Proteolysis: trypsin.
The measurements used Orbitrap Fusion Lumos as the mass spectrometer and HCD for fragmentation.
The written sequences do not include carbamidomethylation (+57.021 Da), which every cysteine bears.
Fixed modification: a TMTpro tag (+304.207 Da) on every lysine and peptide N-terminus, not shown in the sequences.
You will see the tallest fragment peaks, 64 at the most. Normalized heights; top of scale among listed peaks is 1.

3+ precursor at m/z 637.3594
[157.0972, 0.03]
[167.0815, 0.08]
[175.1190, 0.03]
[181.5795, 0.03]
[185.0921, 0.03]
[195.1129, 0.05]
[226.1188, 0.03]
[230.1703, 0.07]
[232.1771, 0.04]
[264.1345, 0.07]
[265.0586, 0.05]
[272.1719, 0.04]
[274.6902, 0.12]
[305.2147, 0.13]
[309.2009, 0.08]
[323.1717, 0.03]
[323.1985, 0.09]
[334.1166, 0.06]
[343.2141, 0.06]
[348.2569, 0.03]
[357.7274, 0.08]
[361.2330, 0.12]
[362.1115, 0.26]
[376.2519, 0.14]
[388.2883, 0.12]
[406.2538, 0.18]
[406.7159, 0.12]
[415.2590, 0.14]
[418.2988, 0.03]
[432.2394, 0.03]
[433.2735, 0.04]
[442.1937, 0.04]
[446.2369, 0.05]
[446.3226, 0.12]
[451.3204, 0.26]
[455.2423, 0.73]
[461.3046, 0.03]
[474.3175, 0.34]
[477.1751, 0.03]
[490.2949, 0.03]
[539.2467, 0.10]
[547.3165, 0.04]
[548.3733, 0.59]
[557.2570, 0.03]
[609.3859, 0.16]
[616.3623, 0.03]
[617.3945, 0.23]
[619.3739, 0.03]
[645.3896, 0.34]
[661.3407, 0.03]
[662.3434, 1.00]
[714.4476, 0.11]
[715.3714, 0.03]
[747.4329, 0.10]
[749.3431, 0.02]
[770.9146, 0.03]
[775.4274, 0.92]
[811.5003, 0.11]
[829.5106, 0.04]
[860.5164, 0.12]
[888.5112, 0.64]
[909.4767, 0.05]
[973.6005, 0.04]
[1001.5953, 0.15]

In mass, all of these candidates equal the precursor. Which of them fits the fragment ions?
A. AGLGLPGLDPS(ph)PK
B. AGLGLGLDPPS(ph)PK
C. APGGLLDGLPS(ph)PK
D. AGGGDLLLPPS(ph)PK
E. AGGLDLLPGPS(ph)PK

Best fit: D

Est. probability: 0.99
Labelled peaks: {"y1 +K": 451.3204, "y2 +P": 548.3733, "y2^2": 274.6902, "y3 +S(ph)": 715.3714, "y4^2 +P": 406.7159, "y5 +P": 909.4767, "y5^2": 455.2423, "b1 +A": 376.2519, "b2 +G": 433.2735, "b3 +G": 490.2949, "b4 +G": 547.3165, "b5 +D": 662.3434, "b6 +L": 775.4274, "b7 +L": 888.5112, "b8 +L": 1001.5953, "y3-H3PO4": 617.3945, "y3-H3PO4^2": 309.2009, "y4-H3PO4": 714.4476, "y4-H3PO4^2": 357.7274, "y5-H3PO4": 811.5003, "y5-H3PO4^2": 406.2538, "y5-H2O^2": 446.2369, "b2-H2O": 415.2590, "a1": 348.2569, "a6": 747.4329, "a7": 860.5164, "a8": 973.6005, "int PP": 195.1129, "int PS(ph)": 265.0586, "int PPS(ph)": 362.1115, "tag ion": 305.2147}